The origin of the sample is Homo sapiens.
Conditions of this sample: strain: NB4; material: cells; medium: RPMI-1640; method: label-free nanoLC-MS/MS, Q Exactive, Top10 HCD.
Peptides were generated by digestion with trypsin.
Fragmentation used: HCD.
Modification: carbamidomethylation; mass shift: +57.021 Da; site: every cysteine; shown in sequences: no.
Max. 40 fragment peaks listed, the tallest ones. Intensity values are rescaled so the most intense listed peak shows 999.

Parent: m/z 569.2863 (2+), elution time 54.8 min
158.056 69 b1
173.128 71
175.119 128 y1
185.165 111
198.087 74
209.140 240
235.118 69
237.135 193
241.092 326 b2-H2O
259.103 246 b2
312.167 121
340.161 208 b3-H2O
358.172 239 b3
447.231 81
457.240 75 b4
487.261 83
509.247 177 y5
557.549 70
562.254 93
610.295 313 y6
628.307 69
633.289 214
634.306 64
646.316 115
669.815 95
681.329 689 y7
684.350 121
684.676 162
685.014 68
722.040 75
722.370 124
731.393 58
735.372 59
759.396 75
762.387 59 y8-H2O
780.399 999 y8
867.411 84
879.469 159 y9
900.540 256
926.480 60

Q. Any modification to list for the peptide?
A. Yes; carbamylation on the N-terminus.

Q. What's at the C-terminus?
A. Arginine, R.

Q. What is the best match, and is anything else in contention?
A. [Carbamyl]-NTVVATGGYGR (prob. 99%)

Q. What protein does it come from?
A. Succinate dehydrogenase [ubiquinone] flavoprotein subunit, mitochondrial (SDHA, P31040), residues 251 to 261.

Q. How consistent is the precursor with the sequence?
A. The theoretical m/z is 569.2860, which gives an error of +0.5 ppm.